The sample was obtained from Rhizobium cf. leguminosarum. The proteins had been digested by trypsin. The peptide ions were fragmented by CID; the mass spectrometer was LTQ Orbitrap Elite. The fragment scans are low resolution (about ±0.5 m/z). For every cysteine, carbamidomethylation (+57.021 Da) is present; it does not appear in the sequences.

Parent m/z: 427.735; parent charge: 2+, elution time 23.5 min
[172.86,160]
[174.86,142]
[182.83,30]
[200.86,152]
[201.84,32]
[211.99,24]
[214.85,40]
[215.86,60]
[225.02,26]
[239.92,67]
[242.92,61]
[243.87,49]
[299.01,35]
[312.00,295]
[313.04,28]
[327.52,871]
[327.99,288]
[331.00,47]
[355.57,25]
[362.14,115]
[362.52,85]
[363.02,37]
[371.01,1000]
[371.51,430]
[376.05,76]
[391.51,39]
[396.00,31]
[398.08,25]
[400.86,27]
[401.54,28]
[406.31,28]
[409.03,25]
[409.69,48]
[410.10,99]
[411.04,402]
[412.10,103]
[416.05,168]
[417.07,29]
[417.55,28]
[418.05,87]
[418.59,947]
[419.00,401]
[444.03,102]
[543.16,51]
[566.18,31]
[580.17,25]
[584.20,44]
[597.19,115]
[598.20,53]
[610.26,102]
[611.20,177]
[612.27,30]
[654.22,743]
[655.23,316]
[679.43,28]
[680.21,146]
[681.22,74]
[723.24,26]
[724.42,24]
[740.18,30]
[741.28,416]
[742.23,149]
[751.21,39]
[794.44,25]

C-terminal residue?
R, arginine.

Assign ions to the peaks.
174.86 y1, 312.00 y2, 411.04 y3, 597.19 y4, 299.01 y4++, 654.22 y5, 327.52 y5++, 741.28 y6, 371.01 y6++, 200.86 b2, 444.03 b4, 543.16 b5, 680.21 b6, 580.17 y4-NH3, 723.24 y6-H2O, 362.14 y6-H2O++, 239.92 b3-H2O, 172.86 a2, 416.05 a4, 418.59 p-H2O++, 412.10 y3 M+1, 598.20 y4 M+1, 655.23 y5 M+1, 681.22 b6 M+1, 742.23 y6 M+1

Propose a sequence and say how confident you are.
ISGWVHR
Assignment confidence: near certain
Other candidates: -